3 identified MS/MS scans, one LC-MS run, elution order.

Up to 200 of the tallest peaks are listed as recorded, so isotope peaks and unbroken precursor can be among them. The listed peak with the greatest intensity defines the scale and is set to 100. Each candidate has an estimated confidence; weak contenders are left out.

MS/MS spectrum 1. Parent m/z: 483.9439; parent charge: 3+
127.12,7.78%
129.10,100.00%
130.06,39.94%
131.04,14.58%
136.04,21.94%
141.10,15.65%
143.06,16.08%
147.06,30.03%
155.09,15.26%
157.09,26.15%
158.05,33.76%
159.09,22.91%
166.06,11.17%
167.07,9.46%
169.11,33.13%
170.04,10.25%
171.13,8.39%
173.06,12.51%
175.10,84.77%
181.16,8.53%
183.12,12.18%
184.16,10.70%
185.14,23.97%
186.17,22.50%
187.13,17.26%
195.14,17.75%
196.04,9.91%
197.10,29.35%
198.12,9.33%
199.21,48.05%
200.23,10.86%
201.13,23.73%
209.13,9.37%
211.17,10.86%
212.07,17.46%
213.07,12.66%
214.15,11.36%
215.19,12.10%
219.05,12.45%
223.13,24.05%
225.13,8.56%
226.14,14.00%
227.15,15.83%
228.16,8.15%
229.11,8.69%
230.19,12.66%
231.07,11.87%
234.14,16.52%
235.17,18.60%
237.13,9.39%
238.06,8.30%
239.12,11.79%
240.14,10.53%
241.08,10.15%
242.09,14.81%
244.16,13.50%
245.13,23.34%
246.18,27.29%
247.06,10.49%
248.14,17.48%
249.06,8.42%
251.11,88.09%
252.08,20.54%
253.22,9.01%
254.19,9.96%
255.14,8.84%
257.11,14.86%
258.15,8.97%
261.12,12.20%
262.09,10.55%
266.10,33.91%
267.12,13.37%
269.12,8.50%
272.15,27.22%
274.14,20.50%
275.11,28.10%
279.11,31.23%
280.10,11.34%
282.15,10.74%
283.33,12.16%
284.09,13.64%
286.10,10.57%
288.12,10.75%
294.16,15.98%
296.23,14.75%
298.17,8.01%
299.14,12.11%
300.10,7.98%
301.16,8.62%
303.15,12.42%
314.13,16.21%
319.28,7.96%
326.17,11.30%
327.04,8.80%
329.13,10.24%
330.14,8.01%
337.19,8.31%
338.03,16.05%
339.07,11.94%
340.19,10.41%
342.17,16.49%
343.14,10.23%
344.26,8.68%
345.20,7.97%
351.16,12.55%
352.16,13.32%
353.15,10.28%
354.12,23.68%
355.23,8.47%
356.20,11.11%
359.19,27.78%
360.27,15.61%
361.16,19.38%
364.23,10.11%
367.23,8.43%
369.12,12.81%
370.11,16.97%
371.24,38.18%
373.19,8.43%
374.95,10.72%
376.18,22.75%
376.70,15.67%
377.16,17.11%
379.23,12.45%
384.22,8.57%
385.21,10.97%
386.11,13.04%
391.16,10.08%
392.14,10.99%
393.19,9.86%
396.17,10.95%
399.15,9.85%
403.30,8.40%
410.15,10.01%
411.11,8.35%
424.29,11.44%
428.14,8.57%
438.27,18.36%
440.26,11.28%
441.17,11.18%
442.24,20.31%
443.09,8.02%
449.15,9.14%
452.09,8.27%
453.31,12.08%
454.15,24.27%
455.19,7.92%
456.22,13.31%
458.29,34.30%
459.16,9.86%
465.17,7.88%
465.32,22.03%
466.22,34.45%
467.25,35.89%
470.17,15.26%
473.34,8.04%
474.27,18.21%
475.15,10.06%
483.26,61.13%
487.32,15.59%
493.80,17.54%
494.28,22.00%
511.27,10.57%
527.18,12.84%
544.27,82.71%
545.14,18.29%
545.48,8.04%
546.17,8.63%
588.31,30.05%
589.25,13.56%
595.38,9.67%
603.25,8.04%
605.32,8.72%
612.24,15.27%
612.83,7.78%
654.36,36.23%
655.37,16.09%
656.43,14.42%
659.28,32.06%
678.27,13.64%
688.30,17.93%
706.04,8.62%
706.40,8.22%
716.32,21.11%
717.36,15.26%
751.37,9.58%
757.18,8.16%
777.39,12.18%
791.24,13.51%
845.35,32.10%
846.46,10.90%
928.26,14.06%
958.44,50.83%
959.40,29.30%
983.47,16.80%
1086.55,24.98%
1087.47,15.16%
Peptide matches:
- ILHKLEGN(deam)GQLAR | 99%
Explained intensity: 20%; Cleavages seen: 11 of 12; Organism: Escherichia coli
Fragment matches:
- 158.05: y1-NH3
- 175.10: y1
- 199.21: a2
- 209.13: b2-H2O
- 227.15: b2
- 246.18: y2
- 359.19: y3
- 364.23: b3
- 487.32: y4
- 544.27: y5
- 545.14: y5 isotope
- 588.31: b5-NH3
- 589.25: b5-NH3 isotope
- 605.32: b5
- 612.24: y11²⁺
- 659.28: y6
- 716.32: y7
- 845.35: y8
- 846.46: y8 isotope
- 958.44: y9
- 959.40: y9 isotope
- 1086.55: y10
- 1087.47: y10 isotope

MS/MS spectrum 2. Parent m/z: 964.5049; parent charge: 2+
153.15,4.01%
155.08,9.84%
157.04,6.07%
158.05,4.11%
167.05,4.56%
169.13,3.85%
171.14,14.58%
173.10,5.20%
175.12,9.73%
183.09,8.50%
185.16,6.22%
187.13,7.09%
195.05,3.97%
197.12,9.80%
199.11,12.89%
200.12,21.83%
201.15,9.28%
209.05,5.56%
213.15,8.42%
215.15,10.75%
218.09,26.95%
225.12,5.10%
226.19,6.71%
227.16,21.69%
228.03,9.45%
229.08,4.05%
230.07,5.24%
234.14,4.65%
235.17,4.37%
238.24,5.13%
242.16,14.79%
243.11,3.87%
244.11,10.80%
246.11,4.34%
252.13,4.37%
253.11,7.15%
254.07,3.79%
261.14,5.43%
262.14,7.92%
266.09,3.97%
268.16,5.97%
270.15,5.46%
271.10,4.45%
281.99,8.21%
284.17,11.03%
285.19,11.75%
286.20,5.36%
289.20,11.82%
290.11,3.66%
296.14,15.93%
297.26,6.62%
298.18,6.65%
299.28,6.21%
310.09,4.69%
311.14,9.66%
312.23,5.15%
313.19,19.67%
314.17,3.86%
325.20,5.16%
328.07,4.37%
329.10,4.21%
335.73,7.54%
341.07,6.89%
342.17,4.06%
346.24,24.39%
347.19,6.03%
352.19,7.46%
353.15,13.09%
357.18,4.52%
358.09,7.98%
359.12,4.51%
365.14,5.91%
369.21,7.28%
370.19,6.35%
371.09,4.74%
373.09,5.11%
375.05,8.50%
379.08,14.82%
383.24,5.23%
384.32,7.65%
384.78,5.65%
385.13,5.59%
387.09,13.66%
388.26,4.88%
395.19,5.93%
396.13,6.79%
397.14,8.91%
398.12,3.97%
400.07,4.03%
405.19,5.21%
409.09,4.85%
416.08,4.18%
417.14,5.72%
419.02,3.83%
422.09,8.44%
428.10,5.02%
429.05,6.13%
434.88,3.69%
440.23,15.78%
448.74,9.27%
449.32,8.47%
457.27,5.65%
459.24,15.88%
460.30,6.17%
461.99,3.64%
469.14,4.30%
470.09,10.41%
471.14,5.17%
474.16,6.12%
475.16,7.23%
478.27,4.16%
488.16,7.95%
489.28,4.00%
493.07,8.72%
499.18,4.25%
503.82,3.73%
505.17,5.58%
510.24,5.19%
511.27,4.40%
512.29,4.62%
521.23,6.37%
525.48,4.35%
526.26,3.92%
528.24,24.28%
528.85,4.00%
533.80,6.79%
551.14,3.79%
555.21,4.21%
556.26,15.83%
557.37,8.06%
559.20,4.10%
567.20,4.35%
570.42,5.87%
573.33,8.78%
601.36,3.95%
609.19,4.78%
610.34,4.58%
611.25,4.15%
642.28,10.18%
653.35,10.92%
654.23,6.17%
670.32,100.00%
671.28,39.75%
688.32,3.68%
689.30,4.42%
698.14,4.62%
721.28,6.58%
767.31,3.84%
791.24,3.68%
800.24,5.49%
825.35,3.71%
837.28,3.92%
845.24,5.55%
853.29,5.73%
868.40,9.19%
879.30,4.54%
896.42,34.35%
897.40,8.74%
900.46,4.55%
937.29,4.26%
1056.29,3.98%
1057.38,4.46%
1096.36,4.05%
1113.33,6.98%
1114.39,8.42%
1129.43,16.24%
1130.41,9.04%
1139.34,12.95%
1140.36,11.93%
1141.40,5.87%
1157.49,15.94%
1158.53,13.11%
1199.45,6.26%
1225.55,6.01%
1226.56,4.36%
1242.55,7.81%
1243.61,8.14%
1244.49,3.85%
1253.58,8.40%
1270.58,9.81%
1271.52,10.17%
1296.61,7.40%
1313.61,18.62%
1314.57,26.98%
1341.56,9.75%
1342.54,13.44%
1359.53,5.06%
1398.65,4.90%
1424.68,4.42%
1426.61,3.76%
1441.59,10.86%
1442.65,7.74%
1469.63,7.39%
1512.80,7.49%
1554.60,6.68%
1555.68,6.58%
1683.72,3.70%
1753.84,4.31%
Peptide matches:
- (carb)-LRGSVNPEC(cam)TLAQLGAAK | 90%
Explained intensity: 34%; Cleavages seen: 15 of 17; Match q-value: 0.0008; Organism: Escherichia coli
Fragment matches:
- 157.04: b1
- 200.12: y2-H2O
- 218.09: y2
- 285.19: a2
- 289.20: y3
- 296.14: b2-NH3
- 313.19: b2
- 346.24: y4
- 352.19: b3-H2O
- 353.15: b3-NH3
- 370.19: b3
- 440.23: b4-NH3
- 457.27: b4
- 459.24: y5
- 460.30: y5 isotope
- 528.24: a5
- 556.26: b5
- 642.28: a6
- 653.35: b6-NH3
- 654.23: b6-NH3 isotope
- 670.32: b6
- 671.28: b6 isotope
- 767.31: b7
- 868.40: a8
- 879.30: b8-NH3
- 896.42: b8
- 897.40: b8 isotope
- 1157.49: b10
- 1158.53: b10 isotope
- 1253.58: b11-NH3
- 1270.58: b11
- 1313.61: a12
- 1341.56: b12
- 1469.63: b13

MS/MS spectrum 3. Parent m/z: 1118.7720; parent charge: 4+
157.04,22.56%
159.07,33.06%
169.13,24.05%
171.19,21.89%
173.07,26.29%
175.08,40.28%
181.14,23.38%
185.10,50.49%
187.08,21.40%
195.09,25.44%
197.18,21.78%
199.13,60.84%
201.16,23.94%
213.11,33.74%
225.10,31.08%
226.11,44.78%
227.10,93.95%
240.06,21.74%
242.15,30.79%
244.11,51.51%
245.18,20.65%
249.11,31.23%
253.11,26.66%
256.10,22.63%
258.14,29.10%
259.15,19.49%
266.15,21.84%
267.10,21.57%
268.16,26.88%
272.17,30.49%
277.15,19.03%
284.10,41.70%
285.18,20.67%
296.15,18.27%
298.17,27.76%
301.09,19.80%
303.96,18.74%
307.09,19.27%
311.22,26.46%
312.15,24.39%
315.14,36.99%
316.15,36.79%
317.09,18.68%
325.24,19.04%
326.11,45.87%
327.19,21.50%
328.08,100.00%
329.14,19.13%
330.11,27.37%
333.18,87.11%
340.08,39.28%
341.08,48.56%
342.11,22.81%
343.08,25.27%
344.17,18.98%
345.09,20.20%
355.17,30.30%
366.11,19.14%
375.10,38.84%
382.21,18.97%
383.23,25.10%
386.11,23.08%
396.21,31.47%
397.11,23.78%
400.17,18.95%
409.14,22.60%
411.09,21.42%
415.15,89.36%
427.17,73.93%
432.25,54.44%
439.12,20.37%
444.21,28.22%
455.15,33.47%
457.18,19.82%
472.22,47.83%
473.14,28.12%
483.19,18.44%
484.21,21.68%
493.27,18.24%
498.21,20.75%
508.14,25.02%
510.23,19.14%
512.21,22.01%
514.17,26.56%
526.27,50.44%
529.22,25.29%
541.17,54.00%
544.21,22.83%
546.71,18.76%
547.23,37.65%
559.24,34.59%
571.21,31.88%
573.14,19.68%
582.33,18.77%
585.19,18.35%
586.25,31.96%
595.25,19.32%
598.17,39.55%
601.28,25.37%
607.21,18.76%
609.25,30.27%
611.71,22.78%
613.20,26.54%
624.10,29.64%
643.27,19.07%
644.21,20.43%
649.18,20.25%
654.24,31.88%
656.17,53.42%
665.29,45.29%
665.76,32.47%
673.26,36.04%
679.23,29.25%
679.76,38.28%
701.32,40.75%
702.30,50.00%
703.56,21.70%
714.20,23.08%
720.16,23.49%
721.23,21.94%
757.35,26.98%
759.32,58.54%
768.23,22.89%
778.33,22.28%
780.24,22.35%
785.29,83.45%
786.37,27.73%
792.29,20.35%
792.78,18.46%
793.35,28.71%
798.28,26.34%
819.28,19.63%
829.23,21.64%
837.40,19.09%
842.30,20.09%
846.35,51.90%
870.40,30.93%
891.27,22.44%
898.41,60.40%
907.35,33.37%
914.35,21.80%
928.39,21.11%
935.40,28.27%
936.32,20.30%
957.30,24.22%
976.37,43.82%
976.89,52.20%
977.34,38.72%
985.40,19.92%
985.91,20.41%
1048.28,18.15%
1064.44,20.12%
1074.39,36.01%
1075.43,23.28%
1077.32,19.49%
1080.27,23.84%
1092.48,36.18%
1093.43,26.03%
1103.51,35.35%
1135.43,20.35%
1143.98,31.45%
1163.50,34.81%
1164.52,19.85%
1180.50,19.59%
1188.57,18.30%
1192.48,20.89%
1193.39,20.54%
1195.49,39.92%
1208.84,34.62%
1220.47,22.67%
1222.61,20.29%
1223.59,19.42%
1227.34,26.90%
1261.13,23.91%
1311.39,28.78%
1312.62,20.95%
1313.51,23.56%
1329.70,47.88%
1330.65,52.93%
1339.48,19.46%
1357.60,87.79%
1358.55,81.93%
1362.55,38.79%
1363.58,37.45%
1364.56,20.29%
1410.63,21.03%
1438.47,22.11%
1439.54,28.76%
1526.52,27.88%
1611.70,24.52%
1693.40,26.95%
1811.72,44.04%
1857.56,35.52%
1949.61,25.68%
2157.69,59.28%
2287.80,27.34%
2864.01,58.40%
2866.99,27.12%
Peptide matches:
- RGEESILIGHAGHPEVEGTMGQYSNPEGGMYLVESPDDVWK selected as M+1 | 90%
Explained intensity: 27%; Cleavages seen: 22 of 40
Fragment matches:
- 159.07: immonium W
- 315.14: a3 or y2-H2O
- 326.11: b3-NH3
- 333.18: y2
- 343.08: b3
- 432.25: y3
- 455.15: b4-NH3
- 472.22: b4
- 529.22: y4-H2O
- 541.17: b5-H2O
- 546.71: b10²⁺
- 547.23: y4
- 559.24: b5
- 582.33: b11²⁺
- 654.24: b6-H2O
- 679.76: b13²⁺
- 701.32: b20³⁺
- 757.35: a7
- 759.32: y6
- 785.29: b7
- 786.37: b7 isotope
- 792.29: b15²⁺
- 798.28: y14²⁺
- 846.35: y7
- 898.41: b8
- 985.40: b19²⁺
- 1074.39: y9
- 1075.43: y9 isotope
- 1092.48: b10
- 1093.43: b10 isotope
- 1103.51: y30³⁺
- 1143.98: b22²⁺
- 1163.50: b11
- 1164.52: b11 isotope
- 1220.47: b12
- 1330.65: y24²⁺
- 1357.60: b13
- 1358.55: b13 isotope
- 1438.47: b27²⁺
- 1811.72: b17
- 2157.69: y40²⁺

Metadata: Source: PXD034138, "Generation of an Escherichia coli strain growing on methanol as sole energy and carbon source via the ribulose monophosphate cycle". The origin of the sample is Escherichia coli. The study compares the proteome of an ancestral methanol-dependent Escherichia coli strain (BW25113 ΔfrmA ΔtpiA expressing mdh, hps and phi) grown on methanol plus pyruvate with that of an evolved synthetic methylotroph grown on methanol alone. Five biological replicate cultures per strain were harvested at mid-exponential phase and analysed by label-free proteomics. Experimental condition: material: cells. Protein digestion was performed with trypsin. MS instrument: Orbitrap Fusion Lumos. Fragments were measured at unit resolution, so match them within 0.5 m/z.